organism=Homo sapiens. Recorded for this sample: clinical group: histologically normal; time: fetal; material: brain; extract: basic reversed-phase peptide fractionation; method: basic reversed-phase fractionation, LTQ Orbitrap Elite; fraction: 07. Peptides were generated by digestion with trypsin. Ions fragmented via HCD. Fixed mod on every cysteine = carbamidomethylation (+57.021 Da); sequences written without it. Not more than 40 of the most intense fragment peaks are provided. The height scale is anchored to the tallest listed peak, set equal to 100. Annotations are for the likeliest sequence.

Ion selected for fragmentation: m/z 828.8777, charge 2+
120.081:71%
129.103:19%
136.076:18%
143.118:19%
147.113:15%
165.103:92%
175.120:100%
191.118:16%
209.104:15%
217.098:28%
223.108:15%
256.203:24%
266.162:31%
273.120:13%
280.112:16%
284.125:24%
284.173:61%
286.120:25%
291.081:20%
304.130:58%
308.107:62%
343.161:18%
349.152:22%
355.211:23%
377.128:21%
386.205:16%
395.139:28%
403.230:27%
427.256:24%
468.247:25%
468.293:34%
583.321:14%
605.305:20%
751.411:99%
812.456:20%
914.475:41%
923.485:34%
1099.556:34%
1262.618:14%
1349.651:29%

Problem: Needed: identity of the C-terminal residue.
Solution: K, that is, lysine.

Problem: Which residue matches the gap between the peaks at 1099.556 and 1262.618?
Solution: The residue mass of tyrosine (Y) is 163.063, which matches the gap of 163.062.

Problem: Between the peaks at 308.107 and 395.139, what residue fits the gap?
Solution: Gap: 87.032 | Match: serine (S) | Residue mass: 87.032

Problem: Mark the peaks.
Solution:
120.08,F immonium
129.10,y1-H2O
136.08,Y immonium
147.11,y1
209.10,int. AH
266.16,y2-H2O
280.11,a2
284.13,int. PAD
284.17,y2
308.11,b2
349.15,int. YGQ
355.21,y3
377.13,b3-H2O
395.14,b3
468.25,int. PADLA
468.29,y4
583.32,y5
605.31,int. PADLAH
751.41,y7
914.48,y8
1099.56,y10
1262.62,y11
1349.65,y12

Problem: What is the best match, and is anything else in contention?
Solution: FCSYGQYPADLAHK, probability 99%

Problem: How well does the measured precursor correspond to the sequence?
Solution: The theoretical m/z is 828.8774, which gives an error of +0.4 ppm.

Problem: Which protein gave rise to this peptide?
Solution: Adenomatous polyposis coli protein (APC, P25054), residues 994 to 1007.

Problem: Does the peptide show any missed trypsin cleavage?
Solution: No.

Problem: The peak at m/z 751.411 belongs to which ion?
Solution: The peak at m/z 751.411 is the ion y7, which here means the last 7 residues (PADLAHK), charge 1+.